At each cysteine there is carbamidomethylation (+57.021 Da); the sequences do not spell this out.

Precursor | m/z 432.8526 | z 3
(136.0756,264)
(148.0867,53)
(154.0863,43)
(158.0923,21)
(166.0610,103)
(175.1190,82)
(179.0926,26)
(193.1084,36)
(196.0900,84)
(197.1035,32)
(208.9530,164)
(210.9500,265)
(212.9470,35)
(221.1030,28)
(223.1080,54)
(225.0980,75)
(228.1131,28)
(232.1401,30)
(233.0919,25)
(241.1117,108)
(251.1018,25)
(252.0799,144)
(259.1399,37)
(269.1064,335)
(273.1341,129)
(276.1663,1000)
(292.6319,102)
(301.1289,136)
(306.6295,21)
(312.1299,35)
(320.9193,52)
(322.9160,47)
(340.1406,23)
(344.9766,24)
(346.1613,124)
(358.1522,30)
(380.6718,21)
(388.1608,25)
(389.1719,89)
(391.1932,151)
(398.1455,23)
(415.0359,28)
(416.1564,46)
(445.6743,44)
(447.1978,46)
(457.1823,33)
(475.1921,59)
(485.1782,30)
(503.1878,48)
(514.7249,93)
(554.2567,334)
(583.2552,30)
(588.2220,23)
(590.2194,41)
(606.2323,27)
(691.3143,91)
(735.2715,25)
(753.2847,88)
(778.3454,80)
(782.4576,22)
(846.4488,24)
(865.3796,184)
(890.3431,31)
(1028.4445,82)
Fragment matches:
- Imm-Y, 136.0756
- y1-NH3, 158.0923
- y1, 175.1190
- SH-CO internal, 197.1035
- SH internal, 225.0980
- a2, 241.1117
- b4-H2O^2, 251.1018
- y2-NH3, 259.1399
- b2, 269.1064
- HY-CO internal, 273.1341
- y2, 276.1663
- HY internal, 301.1289
- SSH internal, 312.1299
- y5^2, 346.1613
- y6-H2O^2, 380.6718
- HYS internal, 388.1608
- y9^3, 389.1719
- y3, 391.1932
- HYD internal, 416.1564
- HYSS internal, 475.1921
- SHYD internal, 503.1878
- y8^2, 514.7249
- y4, 554.2567
- y9^2, 583.2552
- b5-H2O, 588.2220
- b5, 606.2323
- y5, 691.3143
- y6, 778.3454
- y7, 865.3796
- y8, 1028.4445
Proposed sequence: MHYSSHYDTR
Confidence in the match: near certain
Calculated mass: 1295.5353 Da
Intensity explained: 67%
From protein: Disks large-associated protein 2 (Dlgap2, Q8BJ42)
Species: Mus musculus
Observed mass: 1295.536 Da

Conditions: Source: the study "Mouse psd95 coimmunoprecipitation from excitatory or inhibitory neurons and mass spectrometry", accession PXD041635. Taxonomy: Mus musculus. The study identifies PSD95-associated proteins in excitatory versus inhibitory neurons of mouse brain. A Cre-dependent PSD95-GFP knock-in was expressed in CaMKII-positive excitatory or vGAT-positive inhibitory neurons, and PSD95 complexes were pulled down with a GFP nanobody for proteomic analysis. Sample conditions: genotype: PSD95-GFP knock-in, Cre in CaMKII excitatory neurons; neuron type: excitatory; extract: GFP nanobody pull-down of PSD95 complexes. The peptides result from digestion with trypsin. The measurements used LTQ as the mass spectrometer and HCD for fragmentation.